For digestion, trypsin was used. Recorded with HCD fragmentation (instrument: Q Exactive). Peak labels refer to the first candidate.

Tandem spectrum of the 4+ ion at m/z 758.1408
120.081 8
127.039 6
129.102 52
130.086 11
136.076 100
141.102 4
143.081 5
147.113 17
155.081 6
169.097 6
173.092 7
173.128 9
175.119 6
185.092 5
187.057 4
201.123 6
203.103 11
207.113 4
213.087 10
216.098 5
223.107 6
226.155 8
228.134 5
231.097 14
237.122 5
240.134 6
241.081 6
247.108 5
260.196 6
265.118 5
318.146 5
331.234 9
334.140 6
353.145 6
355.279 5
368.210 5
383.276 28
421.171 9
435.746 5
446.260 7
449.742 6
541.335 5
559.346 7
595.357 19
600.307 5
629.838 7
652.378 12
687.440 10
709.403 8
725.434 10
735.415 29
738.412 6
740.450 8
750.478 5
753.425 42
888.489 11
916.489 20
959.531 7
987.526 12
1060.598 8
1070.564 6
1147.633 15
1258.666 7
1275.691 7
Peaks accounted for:
ion	m/z
Imm-Y	136.076
y1-H2O	129.102
b7	753.425
b7-H2O	735.415
b3	383.276
b8	916.489
b5	595.357
y1	147.113
y11	1147.633
internal-TE	231.097
b9	987.526
b6	652.378
y1-NH3	130.086
internal-TE-CO	203.103
a8	888.489
y6	687.440
internal-PD	213.087
a7	725.434
y3	331.234
internal-TV-CO	173.128
y10	1060.598
internal-AT	173.092
y12	1275.691
y12-NH3 2+	629.838
y12-NH3	1258.666
y5	559.346
y4	446.260
a9	959.531
y2	260.196
y14 2+	738.412
internal-AT-H2O	155.081
b8-H2O 2+	449.742
b10-H2O	1070.564
internal-TV	201.123
internal-TY-H2O	247.108
internal-TY	265.118
internal-VQ	228.134
b11-H2O 2+	600.307
internal-PD-CO	185.092
y5-H2O	541.335
b7-H2O 2+	368.210
a3	355.279
internal-TY-CO	237.122
internal-QS	216.098
Peptide: RILPDGTYATESSYTVQSSNTAKLDAIK - very high, 99%
Elemental formula: C131H213N35O47 | Theoretical neutral mass: 3028.5353 Da | Explained intensity: 83% | Precursor neutral mass: 3028.534 Da | Order not shown by the fragments: R1-L3, P4-D5, T10-Y14, T15-V16, S19-A22